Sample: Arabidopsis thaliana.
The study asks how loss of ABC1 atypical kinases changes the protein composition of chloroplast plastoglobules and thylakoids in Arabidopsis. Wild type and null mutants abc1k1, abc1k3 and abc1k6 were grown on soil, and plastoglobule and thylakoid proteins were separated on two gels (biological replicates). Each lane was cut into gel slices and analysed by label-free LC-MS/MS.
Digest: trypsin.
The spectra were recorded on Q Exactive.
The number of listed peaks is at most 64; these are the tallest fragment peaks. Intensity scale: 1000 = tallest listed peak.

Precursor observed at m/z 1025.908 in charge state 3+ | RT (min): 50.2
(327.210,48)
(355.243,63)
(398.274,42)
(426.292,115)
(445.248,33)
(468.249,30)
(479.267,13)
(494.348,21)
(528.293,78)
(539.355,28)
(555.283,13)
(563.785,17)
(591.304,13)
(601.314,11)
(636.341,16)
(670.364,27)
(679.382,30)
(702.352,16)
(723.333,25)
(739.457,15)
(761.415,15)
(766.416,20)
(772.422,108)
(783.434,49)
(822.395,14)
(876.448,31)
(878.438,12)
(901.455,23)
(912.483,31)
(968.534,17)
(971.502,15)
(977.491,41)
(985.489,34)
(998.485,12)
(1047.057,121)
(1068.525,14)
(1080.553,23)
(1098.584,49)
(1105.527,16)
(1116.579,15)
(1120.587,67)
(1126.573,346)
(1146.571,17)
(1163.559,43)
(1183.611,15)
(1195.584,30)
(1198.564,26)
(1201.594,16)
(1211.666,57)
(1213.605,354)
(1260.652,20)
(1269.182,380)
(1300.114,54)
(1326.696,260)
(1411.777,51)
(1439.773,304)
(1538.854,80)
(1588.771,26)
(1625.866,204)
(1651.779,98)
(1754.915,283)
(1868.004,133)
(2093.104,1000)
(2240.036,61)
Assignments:
y4 528.293
y6 772.422
y7 901.455
y9 1126.573
y9²⁺ 563.785
y10 1213.605
y11 1326.696
y12 1439.773
y13 1538.854
y14 1625.866
y15 1754.915
y16 1868.004
y18 2093.104
y18²⁺ 1047.057
y19²⁺ 1120.587
y22²⁺ 1269.182
b6 539.355
y9-NH3²⁺ 555.283
y10-H2O 1195.584
y13-NH3²⁺ 761.415
y21-H2O²⁺ 1211.666
y22-NH3²⁺ 1260.652
internal PSIF 445.248
internal PQIE 468.249
Interpretation: AVLAALPSIFPQIESVLLSPQEPFPHFK
Confidence in the match: 0.99
Elemental formula: C148H227N33O38 | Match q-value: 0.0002 | Precursor neutral mass: 3074.702 Da